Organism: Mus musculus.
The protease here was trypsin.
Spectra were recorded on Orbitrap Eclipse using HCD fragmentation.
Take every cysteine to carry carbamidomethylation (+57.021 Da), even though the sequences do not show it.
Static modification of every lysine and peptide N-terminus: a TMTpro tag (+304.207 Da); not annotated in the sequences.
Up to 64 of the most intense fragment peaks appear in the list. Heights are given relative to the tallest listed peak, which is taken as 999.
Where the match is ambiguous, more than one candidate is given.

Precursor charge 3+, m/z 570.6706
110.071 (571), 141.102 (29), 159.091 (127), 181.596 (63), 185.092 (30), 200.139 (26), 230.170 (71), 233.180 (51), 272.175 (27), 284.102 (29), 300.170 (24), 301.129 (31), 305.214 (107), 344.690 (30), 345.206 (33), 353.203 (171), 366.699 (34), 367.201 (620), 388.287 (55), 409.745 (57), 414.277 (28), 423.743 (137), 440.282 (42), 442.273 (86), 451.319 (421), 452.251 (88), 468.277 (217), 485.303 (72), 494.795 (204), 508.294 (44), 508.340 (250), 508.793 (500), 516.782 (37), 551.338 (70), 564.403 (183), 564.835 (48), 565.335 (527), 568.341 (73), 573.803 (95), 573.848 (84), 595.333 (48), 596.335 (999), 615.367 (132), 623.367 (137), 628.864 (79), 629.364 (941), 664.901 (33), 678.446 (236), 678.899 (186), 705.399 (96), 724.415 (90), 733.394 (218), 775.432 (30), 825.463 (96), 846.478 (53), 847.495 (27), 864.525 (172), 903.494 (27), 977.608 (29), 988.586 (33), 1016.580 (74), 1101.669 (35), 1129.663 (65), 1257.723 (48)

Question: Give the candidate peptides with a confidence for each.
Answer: YQHLWNIK (very high, 99%)

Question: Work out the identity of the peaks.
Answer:
ion	m/z
y1	451.319
y2	564.403
y3	678.446
y4	864.525
y5	977.608
b1	468.277
b2	596.335
b3	733.394
b3 2+	367.201
b4	846.478
b4 2+	423.743
b5 2+	516.782
b6 2+	573.803
y4-NH3	847.495
a1	440.282
a2	568.341
a3	705.399
int. LW-CO	272.175
int. LW	300.170
int. WN	301.129
Imm-H	110.071
Imm-W	159.091
whole tag	305.214